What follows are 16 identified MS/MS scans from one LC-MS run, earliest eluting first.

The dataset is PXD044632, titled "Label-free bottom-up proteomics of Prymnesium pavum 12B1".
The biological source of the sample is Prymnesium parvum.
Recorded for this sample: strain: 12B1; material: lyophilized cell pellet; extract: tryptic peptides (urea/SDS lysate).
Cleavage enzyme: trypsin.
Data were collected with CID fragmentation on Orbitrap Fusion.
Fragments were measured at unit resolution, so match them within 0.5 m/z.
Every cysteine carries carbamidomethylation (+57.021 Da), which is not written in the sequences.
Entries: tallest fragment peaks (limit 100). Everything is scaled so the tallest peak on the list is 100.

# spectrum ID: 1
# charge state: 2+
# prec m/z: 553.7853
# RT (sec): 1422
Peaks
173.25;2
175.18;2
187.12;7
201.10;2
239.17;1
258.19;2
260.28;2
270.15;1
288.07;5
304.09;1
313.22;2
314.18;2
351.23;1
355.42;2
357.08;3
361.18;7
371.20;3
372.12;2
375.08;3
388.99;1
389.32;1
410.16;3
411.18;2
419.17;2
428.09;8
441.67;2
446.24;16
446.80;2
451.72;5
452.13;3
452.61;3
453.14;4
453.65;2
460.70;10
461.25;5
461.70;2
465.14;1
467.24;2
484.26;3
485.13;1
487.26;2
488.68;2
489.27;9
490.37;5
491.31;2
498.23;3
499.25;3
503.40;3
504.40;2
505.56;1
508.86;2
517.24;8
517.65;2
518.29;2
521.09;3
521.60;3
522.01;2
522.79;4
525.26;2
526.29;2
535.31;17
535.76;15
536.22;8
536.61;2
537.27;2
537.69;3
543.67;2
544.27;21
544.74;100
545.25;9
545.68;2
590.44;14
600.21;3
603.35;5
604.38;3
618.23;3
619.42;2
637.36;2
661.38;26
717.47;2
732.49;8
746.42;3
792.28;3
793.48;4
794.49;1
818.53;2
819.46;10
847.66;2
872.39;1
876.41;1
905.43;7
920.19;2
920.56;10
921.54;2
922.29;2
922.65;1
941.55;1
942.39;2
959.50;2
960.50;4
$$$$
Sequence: GETSAATQTLK, probability 99%
Modifications: none
Error: -4.9 ppm
Explained intensity: 53%
Bond coverage: 9 of 10
Assignments: 187.12 b2 | 288.07 b3 | 357.08 b4-18 | 361.18 y3 | 375.08 b4 | 428.09 b5-18 | 446.24 b5 | 460.70 y9^2+ | 489.27 y4 | 499.25 b6-18 | 517.24 b6 | 525.26 y10^2+ | 544.74 precursor-18^2+ | 590.44 y5 | 600.21 b7-18 | 618.23 b7 | 661.38 y6 | 732.49 y7 | 746.42 b8 | 819.46 y8 | 920.56 y9 | 921.54 y9 13C | 942.39 b10-18 | 960.50 b10

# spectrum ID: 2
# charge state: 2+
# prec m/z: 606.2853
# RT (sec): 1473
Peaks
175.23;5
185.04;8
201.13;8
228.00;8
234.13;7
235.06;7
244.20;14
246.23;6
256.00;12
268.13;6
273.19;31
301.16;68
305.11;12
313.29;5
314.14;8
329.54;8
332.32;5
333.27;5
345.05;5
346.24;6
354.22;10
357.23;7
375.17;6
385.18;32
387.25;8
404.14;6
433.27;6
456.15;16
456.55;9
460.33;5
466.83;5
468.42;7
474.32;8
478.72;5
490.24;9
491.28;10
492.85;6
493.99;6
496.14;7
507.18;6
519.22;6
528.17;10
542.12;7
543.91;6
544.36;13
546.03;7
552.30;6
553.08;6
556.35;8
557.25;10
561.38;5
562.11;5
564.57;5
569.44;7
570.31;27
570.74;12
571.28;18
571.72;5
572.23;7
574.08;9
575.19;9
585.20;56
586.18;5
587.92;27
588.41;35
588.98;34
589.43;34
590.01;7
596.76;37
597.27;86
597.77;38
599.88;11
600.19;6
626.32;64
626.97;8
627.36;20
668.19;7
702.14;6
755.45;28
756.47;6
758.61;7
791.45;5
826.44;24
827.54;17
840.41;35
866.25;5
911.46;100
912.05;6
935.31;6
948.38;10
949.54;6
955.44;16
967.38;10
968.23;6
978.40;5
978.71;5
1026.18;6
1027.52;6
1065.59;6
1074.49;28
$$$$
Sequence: HYAGDVTYASK, probability 99%
Modifications: none
Error: -4.8 ppm
Explained intensity: 30%
Bond coverage: 7 of 10
Assignments: 234.13 y2 | 273.19 a2 | 301.16 b2 | 305.11 y3 | 354.22 b3-18 | 456.15 y9^2+ | 544.36 b5 | 552.30 y5-17 | 597.27 precursor-18^2+ | 840.41 y8 | 911.46 y9 | 978.40 b9 | 1065.59 b10 | 1074.49 y10

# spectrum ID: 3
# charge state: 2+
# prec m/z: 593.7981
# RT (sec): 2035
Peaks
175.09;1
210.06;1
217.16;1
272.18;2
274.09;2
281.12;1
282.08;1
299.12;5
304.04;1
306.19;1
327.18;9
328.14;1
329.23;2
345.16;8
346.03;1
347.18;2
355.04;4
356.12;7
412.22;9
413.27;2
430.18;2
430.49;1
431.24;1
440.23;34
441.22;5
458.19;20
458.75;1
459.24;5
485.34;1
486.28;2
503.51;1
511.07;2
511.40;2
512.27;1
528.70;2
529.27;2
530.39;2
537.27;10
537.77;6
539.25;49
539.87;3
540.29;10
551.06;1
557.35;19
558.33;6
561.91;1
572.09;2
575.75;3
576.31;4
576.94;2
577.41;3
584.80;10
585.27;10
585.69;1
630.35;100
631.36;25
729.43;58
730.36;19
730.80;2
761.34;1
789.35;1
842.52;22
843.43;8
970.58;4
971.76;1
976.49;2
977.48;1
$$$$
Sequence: ESGAIVPADEAK, probability 99%
Modifications: none
Error: -5.1 ppm
Explained intensity: 74%
Bond coverage: 5 of 11
Assignments: 274.09 b3 | 327.18 b4-18 | 345.16 b4 | 440.23 b5-18 | 458.19 b5 | 539.25 b6-18 | 557.35 b6 | 558.33 b6 13C | 584.80 precursor-18^2+ | 630.35 y6 | 631.36 y6 13C | 729.43 y7 | 730.36 y7 13C | 842.52 y8 | 843.43 y8 13C | 970.58 y10 | 971.76 y10 13C

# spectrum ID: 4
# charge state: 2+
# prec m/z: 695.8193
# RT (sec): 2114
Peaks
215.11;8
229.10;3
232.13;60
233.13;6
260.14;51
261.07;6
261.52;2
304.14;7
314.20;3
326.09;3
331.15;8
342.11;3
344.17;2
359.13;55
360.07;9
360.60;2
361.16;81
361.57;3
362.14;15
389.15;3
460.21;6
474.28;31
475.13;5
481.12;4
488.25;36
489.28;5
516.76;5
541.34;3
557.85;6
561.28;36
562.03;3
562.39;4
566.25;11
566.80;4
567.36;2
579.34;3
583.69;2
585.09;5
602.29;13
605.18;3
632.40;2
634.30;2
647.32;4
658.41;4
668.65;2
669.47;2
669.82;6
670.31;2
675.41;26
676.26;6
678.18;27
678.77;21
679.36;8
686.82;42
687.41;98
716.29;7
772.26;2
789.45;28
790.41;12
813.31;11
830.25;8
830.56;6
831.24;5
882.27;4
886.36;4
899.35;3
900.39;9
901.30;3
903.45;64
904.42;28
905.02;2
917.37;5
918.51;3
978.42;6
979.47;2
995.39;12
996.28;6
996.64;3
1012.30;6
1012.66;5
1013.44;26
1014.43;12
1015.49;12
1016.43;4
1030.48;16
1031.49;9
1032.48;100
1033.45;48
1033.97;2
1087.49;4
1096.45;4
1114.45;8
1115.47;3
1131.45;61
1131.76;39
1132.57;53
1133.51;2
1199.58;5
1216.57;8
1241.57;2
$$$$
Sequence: CVVENNNSIGER, probability 99%
Modifications: only the fixed ones
Error: -4.8 ppm
Explained intensity: 69%
Bond coverage: 10 of 11
Assignments: 232.13 a2 | 260.14 b2 | 304.14 y2 | 331.15 a3 | 344.17 y3-17 | 359.13 b3 | 360.07 b3 13C | 361.16 y3 | 460.21 a4 | 474.28 y4 | 475.13 y4 13C | 488.25 b4 | 489.28 b4 13C | 516.76 y9^2+ | 561.28 y5 | 566.25 y10^2+ | 602.29 b5 | 658.41 y6-17 | 675.41 y6 | 676.26 y6 13C | 686.82 precursor-18^2+ | 716.29 b6 | 789.45 y7 | 790.41 y7 13C | 813.31 b7-17 | 830.25 b7 | 899.35 b8-18 | 900.39 b8-17 | 901.30 b8-17 13C | 903.45 y8 | 904.42 y8 13C | 917.37 b8 | 918.51 b8 13C | 1013.44 b9-17 | 1014.43 b9-17 13C | 1015.49 y9-17 | 1016.43 y9-17 13C | 1030.48 b9 | 1031.49 b9 13C | 1032.48 y9 | 1033.45 y9 13C | 1087.49 b10 | 1114.45 y10-17 | 1115.47 y10-17 13C | 1131.45 y10 | 1199.58 b11-17 | 1216.57 b11

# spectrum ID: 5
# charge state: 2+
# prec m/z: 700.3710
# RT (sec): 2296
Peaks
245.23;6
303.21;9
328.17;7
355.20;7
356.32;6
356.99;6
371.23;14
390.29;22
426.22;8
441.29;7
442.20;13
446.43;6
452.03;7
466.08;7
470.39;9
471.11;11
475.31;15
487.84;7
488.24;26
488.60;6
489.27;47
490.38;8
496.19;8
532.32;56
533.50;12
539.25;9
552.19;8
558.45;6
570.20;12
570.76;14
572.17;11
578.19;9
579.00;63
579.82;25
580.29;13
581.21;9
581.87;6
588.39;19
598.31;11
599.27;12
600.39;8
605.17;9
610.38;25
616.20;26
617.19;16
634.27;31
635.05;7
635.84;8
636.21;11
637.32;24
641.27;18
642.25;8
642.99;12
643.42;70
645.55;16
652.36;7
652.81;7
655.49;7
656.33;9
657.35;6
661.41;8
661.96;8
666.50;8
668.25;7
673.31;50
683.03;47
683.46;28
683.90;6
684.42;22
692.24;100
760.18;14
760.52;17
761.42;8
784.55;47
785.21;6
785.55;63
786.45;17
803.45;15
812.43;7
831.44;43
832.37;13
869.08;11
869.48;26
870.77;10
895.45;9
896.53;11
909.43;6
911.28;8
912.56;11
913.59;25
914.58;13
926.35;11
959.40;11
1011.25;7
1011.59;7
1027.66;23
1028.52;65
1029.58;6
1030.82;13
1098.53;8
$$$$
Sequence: DEKDQPVVVSGVK, probability 99%
Modifications: none
Error: -5.7 ppm
Explained intensity: 24%
Bond coverage: 9 of 12
Assignments: 245.23 b2 | 303.21 y3 | 355.20 b3-18 | 390.29 y4 | 471.11 b4-17 | 488.24 b4 | 489.27 y5 | 490.38 y5 13C | 588.39 y6 | 598.31 b5-18 | 599.27 b5-17 | 616.20 b5 | 642.99 y12^2+ | 692.24 precursor-17^2+ | 784.55 y8 | 812.43 b7 | 912.56 y9 | 1027.66 y10

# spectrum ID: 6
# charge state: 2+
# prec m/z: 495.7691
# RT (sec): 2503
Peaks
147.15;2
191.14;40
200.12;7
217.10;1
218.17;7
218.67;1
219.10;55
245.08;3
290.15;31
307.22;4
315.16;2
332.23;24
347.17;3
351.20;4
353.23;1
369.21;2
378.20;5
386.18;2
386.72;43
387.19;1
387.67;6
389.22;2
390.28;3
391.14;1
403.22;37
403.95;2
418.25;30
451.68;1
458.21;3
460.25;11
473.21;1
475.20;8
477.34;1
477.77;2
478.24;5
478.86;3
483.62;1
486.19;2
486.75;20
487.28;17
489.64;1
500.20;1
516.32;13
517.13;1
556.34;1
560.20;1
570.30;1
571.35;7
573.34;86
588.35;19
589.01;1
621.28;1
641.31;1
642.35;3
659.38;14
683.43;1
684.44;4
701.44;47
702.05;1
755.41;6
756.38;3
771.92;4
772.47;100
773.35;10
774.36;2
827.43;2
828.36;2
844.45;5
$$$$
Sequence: AFAQGLANAK, probability 99%
Modifications: none
Error: -5.8 ppm
Explained intensity: 85%
Bond coverage: 9 of 9
Assignments: 147.15 y1 | 191.14 a2 | 200.12 y2-18 | 218.17 y2 | 219.10 b2 | 290.15 b3 | 332.23 y3 | 351.20 y7^2+ | 386.18 y4-17 | 386.72 y8^2+ | 390.28 a4 | 403.22 y4 | 418.25 b4 | 458.21 b5-17 | 460.25 y9^2+ | 475.20 b5 | 486.75 precursor-18^2+ | 516.32 y5 | 517.13 y5 13C | 571.35 b6-17 | 573.34 y6 | 588.35 b6 | 642.35 b7-17 | 659.38 b7 | 684.44 y7-17 | 701.44 y7 | 772.47 y8 | 844.45 b9

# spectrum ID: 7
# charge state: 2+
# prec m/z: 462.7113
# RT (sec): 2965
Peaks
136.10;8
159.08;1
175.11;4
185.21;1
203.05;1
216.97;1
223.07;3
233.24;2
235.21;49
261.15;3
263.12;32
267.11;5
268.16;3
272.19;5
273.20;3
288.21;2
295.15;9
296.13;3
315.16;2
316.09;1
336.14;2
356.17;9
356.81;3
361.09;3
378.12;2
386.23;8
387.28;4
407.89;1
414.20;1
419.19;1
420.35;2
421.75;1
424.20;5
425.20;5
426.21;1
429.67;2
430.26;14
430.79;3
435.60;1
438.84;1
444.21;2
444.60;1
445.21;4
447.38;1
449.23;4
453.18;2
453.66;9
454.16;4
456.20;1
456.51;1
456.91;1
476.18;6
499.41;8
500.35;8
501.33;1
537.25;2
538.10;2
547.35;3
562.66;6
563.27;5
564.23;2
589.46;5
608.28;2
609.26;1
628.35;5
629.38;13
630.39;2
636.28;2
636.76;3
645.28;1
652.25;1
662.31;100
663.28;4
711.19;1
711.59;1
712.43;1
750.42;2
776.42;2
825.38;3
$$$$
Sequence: VYWDGER, probability 95%
Modifications: none
Error: -6.1 ppm
Explained intensity: 51%
Bond coverage: 5 of 6
Assignments: 136.10 Y immonium | 175.11 y1 | 235.21 a2 | 263.12 b2 | 361.09 y3 | 449.23 b3 | 453.66 precursor-18^2+ | 476.18 y4 | 662.31 y5 | 663.28 y5 13C | 825.38 y6

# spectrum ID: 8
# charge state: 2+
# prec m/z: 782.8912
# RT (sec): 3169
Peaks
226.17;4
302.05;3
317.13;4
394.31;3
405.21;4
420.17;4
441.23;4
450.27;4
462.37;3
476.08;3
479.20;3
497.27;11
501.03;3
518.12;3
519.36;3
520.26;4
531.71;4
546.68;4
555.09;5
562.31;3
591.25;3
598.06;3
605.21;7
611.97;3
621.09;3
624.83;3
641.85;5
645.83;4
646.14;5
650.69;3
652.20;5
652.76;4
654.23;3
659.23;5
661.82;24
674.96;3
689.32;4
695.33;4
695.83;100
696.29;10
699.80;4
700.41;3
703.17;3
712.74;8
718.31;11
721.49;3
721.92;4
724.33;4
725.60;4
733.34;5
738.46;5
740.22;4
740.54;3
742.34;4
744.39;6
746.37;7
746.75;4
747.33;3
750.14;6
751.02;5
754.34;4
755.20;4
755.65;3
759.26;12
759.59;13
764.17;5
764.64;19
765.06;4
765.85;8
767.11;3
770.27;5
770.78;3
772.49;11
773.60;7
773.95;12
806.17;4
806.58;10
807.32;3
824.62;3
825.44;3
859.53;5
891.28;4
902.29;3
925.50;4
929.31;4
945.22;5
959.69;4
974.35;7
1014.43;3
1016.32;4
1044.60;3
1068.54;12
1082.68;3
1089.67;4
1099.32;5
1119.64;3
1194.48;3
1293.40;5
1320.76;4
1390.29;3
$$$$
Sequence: SSPPQPIVPADAEEK, probability 99%
Modifications: none
Error: -6.5 ppm
Explained intensity: 31%
Bond coverage: 6 of 14
Assignments: 405.21 y3 | 476.08 y4 | 479.20 b5-18 | 497.27 b5 | 591.25 y5 | 689.32 b7-18 | 695.83 y13^2+ | 742.34 y7-17 | 759.59 y7 | 773.95 precursor-18^2+ | 806.58 b8 | 1068.54 y10 | 1089.67 b11

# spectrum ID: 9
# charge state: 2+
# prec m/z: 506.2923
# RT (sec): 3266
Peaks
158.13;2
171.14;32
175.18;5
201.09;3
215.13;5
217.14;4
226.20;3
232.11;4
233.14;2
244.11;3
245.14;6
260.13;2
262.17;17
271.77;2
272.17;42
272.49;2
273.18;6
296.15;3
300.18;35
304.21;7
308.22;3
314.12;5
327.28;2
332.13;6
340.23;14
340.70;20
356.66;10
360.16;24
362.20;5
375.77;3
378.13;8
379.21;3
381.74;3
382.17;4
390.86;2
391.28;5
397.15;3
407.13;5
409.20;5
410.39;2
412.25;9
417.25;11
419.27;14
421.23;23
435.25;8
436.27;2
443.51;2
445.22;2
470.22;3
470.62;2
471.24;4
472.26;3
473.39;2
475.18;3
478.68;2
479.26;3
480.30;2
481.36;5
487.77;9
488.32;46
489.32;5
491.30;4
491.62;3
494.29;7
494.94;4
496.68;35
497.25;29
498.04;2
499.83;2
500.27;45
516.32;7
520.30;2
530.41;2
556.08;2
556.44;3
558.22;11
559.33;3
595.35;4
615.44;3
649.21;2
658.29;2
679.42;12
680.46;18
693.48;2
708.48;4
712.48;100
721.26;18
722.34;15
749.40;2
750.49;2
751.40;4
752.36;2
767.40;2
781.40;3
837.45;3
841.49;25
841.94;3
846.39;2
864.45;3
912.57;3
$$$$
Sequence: VAEPVVLER, probability 99%
Modifications: none
Error: -5.9 ppm
Explained intensity: 43%
Bond coverage: 8 of 8
Assignments: 171.14 b2 | 175.18 y1 | 272.17 a3 | 300.18 b3 | 304.21 y2 | 356.66 y6^2+ | 397.15 b4 | 412.25 y7-18^2+ | 417.25 y3 | 421.23 y7^2+ | 497.25 precursor-18^2+ | 516.32 y4 | 595.35 b6 | 615.44 y5 | 680.46 a7 | 708.48 b7 | 712.48 y6 | 837.45 b8 | 841.49 y7 | 912.57 y8

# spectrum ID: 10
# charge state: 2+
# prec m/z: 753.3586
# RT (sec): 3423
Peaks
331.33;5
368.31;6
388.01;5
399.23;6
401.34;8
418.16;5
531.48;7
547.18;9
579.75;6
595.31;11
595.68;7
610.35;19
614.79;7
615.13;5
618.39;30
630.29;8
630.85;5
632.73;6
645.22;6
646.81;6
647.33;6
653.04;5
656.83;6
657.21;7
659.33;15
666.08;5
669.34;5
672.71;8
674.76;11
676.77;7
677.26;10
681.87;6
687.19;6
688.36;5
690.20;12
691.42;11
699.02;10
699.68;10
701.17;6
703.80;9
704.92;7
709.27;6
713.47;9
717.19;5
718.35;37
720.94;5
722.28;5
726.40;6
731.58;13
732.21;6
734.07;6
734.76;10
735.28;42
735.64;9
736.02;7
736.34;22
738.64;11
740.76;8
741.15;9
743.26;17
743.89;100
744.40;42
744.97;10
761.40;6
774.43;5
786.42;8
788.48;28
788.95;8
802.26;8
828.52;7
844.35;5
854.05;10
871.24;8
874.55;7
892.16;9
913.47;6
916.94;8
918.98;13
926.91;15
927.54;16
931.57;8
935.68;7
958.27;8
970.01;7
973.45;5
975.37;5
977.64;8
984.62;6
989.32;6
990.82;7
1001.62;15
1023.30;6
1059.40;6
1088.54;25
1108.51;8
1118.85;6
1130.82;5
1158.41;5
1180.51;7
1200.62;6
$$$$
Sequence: SSNESNVGLSELNR, probability 99%
Modifications: none
Error: -6.1 ppm
Explained intensity: 26%
Bond coverage: 6 of 13
Assignments: 418.16 b4 | 531.48 y4 | 618.39 y5 | 713.47 y6-18 | 718.35 b7 | 731.58 y6 | 743.89 precursor-18^2+ | 788.48 y7 | 1001.62 y9 | 1088.54 y10

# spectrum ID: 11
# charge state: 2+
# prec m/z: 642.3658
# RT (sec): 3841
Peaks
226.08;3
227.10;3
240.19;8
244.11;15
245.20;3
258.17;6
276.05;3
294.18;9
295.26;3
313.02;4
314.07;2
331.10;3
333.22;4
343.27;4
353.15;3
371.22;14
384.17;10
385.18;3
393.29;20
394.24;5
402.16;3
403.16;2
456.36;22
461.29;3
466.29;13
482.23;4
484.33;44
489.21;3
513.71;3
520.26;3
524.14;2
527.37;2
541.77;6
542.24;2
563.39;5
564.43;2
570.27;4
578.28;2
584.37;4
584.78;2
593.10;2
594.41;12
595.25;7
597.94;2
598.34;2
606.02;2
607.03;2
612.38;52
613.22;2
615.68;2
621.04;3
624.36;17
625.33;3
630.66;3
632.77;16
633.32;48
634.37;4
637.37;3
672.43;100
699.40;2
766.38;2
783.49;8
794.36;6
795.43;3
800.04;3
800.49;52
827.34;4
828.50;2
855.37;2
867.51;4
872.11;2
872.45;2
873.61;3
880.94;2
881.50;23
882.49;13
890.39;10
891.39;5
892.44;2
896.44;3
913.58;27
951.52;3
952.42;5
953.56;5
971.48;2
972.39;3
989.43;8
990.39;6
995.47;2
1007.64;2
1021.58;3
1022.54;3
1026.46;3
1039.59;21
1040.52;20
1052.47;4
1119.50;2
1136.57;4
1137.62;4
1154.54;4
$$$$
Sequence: GSLLLQPNGASVK, probability 99%
Modifications: none
Error: -5.8 ppm
Explained intensity: 52%
Bond coverage: 7 of 12
Assignments: 240.19 b3-18 | 258.17 b3 | 333.22 y3 | 343.27 a4 | 353.15 b4-18 | 371.22 b4 | 456.36 a5 | 461.29 y5 | 466.29 b5-18 | 484.33 b5 | 584.37 a6 | 594.41 b6-18 | 612.38 b6 | 613.22 b6 13C | 633.32 precursor-18^2+ | 672.43 y7 | 800.49 y8 | 913.58 y9 | 951.52 b10 | 1021.58 b11-17 | 1137.62 b12

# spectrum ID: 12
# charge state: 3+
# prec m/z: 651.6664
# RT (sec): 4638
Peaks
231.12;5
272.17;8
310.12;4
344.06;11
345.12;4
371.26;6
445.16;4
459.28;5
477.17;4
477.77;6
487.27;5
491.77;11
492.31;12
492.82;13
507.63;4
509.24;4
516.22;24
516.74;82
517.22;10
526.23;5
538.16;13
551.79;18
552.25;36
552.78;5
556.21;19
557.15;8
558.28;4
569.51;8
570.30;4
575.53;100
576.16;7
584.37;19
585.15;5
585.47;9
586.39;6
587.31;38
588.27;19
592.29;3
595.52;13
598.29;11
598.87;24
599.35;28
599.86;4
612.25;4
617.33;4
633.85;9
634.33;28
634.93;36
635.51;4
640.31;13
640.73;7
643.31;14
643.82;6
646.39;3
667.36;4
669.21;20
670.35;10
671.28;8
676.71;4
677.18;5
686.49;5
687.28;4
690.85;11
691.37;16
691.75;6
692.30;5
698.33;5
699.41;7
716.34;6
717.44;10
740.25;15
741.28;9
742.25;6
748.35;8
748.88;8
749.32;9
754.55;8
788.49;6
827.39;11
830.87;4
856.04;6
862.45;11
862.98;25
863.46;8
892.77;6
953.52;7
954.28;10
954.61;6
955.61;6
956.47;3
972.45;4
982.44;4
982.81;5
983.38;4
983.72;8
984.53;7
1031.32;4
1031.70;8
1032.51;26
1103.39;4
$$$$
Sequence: ETPMDLAGRPMVAPPTAAK, probability 99%
Modifications: none
Error: -4.4 ppm
Explained intensity: 17%
Bond coverage: 9 of 18
Assignments: 231.12 b2 | 310.12 b3-18 | 459.28 b4 | 487.27 y5 | 491.77 y10^2+ | 556.21 b5-18 | 557.15 b5-18 13C | 584.37 y6 | 598.29 y12^2+ | 634.33 y13^2+ | 669.21 b6-18 | 670.35 b6-18 13C | 690.85 y14^2+ | 740.25 b7-18 | 754.55 y8 | 862.45 y17^2+ | 982.44 y10

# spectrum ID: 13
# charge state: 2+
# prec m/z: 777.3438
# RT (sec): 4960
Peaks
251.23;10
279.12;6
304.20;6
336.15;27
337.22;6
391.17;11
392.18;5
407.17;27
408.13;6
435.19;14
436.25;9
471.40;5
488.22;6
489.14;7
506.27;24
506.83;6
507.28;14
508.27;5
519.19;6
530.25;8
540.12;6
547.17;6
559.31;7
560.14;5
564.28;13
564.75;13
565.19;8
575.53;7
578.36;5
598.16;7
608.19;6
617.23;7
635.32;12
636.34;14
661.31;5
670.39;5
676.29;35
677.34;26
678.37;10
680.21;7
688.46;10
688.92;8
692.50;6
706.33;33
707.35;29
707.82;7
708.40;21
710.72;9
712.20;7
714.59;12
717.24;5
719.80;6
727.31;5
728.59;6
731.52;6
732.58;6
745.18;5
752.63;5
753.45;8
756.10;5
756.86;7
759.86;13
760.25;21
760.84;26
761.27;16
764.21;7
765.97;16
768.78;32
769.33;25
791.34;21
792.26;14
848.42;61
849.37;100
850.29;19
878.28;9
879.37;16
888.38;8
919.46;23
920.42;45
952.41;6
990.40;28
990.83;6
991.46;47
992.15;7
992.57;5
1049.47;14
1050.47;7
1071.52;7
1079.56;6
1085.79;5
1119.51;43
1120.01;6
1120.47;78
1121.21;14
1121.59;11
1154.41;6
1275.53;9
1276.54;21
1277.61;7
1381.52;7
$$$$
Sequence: MFGVEAAGDGLDTDR, probability 99%
Modifications: none
Error: -6.3 ppm
Explained intensity: 32%
Bond coverage: 10 of 14
Assignments: 251.23 a2 | 279.12 b2 | 336.15 b3 | 391.17 y3 | 407.17 a4 | 435.19 b4 | 488.22 y4-18 | 489.14 y4-17 | 506.27 y4 | 564.28 b5 | 617.23 b6-18 | 635.32 b6 | 676.29 y6 | 706.33 b7 | 768.78 precursor-18^2+ | 791.34 y7 | 848.42 y8 | 878.28 b9 | 919.46 y9 | 990.40 y10 | 1119.51 y11 | 1275.53 y13

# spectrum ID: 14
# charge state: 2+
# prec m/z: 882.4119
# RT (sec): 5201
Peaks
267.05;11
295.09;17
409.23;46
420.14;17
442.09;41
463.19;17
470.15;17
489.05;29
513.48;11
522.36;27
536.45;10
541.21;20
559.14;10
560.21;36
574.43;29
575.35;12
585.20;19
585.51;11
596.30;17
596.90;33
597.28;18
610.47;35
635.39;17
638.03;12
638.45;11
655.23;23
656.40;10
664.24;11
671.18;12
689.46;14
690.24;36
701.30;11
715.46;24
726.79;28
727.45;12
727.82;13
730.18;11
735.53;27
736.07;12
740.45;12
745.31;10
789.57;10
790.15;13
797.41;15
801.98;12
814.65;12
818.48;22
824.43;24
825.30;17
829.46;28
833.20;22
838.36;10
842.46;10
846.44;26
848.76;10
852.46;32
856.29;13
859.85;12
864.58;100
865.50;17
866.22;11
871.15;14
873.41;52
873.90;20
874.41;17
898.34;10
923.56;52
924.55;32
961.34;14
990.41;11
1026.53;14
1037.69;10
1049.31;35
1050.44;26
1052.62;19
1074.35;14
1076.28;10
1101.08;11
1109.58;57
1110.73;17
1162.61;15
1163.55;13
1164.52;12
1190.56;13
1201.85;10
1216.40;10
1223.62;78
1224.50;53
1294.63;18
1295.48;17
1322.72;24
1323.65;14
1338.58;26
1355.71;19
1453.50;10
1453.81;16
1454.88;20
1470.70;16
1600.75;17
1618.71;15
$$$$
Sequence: YMFVNGEANSEIYVK, probability 99%
Modifications: none
Error: -8.1 ppm
Explained intensity: 35%
Bond coverage: 11 of 14
Assignments: 267.05 a2 | 295.09 b2 | 409.23 y3 | 442.09 b3 | 522.36 y4 | 541.21 b4 | 655.23 b5 | 656.40 b5 13C | 735.53 y13^2+ | 852.46 y7 | 873.41 precursor-18^2+ | 923.56 y8 | 924.55 y8 13C | 1026.53 b9 | 1052.62 y9 | 1109.58 y10 | 1110.73 y10 13C | 1223.62 y11 | 1224.50 y11 13C | 1322.72 y12 | 1323.65 y12 13C | 1338.58 b12-17 | 1355.71 b12 | 1600.75 y14

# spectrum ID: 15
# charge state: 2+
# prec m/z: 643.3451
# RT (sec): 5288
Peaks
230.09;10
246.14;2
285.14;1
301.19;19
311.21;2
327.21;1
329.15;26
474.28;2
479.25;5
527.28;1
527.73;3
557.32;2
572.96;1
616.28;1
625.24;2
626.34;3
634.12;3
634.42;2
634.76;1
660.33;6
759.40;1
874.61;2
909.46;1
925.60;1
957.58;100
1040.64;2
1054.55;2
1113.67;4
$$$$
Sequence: TAGVPTVWLDAR, probability 99%
Modifications: none
Error: -5.4 ppm
Explained intensity: 90%
Bond coverage: 8 of 11
Assignments: 230.09 b3 | 246.14 y2 | 301.19 a4 | 311.21 b4-18 | 329.15 b4 | 474.28 y4 | 479.25 y8^2+ | 527.28 b6 | 557.32 y10^2+ | 626.34 b7 | 634.42 precursor-18^2+ | 660.33 y5 | 925.60 b9 | 957.58 y8 | 1040.64 b10 | 1113.67 y10

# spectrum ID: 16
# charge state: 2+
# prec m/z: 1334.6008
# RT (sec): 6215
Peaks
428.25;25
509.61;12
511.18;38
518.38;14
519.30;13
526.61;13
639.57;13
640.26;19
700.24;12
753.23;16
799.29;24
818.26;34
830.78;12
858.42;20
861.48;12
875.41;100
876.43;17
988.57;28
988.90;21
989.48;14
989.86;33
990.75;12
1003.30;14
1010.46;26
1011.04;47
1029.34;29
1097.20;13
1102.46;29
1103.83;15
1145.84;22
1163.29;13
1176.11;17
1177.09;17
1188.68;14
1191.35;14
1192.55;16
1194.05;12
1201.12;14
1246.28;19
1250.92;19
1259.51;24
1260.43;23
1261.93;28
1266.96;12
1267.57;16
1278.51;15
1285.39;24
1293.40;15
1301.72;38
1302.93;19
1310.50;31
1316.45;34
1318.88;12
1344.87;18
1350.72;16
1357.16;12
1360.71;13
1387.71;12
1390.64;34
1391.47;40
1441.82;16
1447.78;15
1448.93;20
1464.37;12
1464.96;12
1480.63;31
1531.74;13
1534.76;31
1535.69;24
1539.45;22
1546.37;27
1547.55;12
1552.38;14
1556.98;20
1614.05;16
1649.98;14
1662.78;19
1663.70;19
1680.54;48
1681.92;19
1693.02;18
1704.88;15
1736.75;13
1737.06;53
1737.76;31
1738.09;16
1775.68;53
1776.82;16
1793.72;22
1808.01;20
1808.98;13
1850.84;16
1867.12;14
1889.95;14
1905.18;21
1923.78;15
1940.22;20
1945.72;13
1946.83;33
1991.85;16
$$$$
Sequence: GEAMQAASDASDSGMASIIGLDAETAAK, probability 90%
Modifications: none
Error: -5.0 ppm
Explained intensity: 36%
Bond coverage: 10 of 27
Assignments: 818.26 y8 | 858.42 y9-17 | 861.48 b9 | 875.41 y9 | 876.43 y9 13C | 988.57 y10 | 1188.68 y12 | 1259.51 y13 | 1278.51 b14 | 1390.64 y14 | 1391.47 b15-18 | 1447.78 y15 | 1480.63 b16 | 1534.76 y16 | 1535.69 y16 13C | 1662.78 b18-18 | 1663.70 b18-18 13C | 1680.54 b18 | 1737.06 y18 | 1775.68 b19-18 | 1776.82 b19-18 13C | 1793.72 b19 | 1808.01 y19 | 1808.98 y19 13C | 1850.84 b20 | 1946.83 b21-17 | 1991.85 y21-18